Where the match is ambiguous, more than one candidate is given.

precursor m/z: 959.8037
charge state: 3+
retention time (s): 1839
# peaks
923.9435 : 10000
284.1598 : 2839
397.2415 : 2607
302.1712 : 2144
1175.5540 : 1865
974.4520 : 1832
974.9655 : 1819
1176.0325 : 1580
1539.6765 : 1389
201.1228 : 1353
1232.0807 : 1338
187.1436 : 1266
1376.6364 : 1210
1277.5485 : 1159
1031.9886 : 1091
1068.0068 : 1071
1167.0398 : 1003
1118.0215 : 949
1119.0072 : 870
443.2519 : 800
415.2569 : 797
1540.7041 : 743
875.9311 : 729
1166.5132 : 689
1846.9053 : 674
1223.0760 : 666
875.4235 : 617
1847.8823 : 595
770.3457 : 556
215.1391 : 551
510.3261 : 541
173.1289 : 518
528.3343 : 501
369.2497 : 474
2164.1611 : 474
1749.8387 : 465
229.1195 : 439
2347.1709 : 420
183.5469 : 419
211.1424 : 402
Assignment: SLTILDTADTPPIYVEDDDKSNEAVR
ID confidence: very likely, 90%
Next best: n/a
Chemical formula: C123H197N31O48
Bonds covered: 12 of 25
Source protein: Aspartate--tRNA ligase (aspS, A0A4P9CEJ2)
Protein positions: 103-128
Annotated peaks: 923.9435 y16++; 284.1598 b3-H2O; 397.2415 b4-H2O; 302.1712 b3; 1175.5540 y21++; 974.4520 y17++; 1539.6765 y13; 201.1228 b2; 1232.0807 y22++; 187.1436 internal LT-CO; 1376.6364 y12; 1277.5485 y11; 1031.9886 y18++; 1167.0398 y21-NH3++; 1118.0215 y20++; 443.2519 internal TILD; 415.2569 b4; 875.9311 y15++ 13C; 1166.5132 y21-H2O++; 1846.9053 y16; 1223.0760 y22-H2O++; 875.4235 y15++; 770.3457 y13++; 215.1391 internal LT; 510.3261 b5-H2O; 173.1289 a2; 528.3343 b5; 1749.8387 y15; 229.1195 y4-NH3++; 211.1424 internal PI

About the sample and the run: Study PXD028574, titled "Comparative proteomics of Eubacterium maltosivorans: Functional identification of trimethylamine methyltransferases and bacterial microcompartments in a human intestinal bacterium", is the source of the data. Sample source (organism): Eubacterium maltosivorans. The sample: material: cells; medium: basal medium with 2.5 g/L peptone and 2.5 g/L yeast extract; time: late exponential phase. The proteins underwent trypsin digestion. Spectra were recorded on Orbitrap Exploris 480 using HCD fragmentation.